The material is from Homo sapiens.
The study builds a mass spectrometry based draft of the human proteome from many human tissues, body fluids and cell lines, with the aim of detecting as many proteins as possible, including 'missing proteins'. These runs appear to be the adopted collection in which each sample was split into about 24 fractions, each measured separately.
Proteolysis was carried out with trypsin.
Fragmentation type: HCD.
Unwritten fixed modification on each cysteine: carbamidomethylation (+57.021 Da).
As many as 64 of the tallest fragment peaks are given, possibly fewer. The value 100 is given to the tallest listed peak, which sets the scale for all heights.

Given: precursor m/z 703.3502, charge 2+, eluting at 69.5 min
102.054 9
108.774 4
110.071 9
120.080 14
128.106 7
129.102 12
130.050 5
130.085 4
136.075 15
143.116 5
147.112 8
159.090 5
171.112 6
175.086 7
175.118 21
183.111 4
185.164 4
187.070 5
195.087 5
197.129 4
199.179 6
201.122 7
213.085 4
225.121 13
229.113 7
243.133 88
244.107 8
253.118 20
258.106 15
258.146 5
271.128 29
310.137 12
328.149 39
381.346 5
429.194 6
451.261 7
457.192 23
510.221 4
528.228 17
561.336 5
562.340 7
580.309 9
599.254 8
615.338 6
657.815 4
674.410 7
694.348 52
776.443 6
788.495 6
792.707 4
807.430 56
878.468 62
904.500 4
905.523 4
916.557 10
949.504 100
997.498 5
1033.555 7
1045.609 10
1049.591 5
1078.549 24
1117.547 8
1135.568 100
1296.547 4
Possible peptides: {"(+42.01)-DLGEAALNEYLR": 0.99}
Error: -1.9 ppm
Bonds covered: 9 of 11
From protein: Cytosolic 10-formyltetrahydrofolate dehydrogenase (ALDH1L1, O75891)
Species: Homo sapiens
Order not shown by the fragments: D1-L2, Y10-L11
Assignments: 102.054: immonium E, 130.050: a1, 136.075: immonium Y, 143.116: LG-CO internal, 171.112: LG internal, 175.118: y1, 187.070: GE internal, 243.133: a2, 253.118: b2-H2O, 258.106: GEA internal, 271.128: b2, 310.137: b3-H2O, 328.149: b3, 429.194: a4, 451.261: y3, 457.192: b4, 510.221: b5-H2O, 528.228: b5, 580.309: y4, 694.348: y5, 807.430: y6, 878.468: y7, 949.504: y8, 1078.549: y9, 1135.568: y10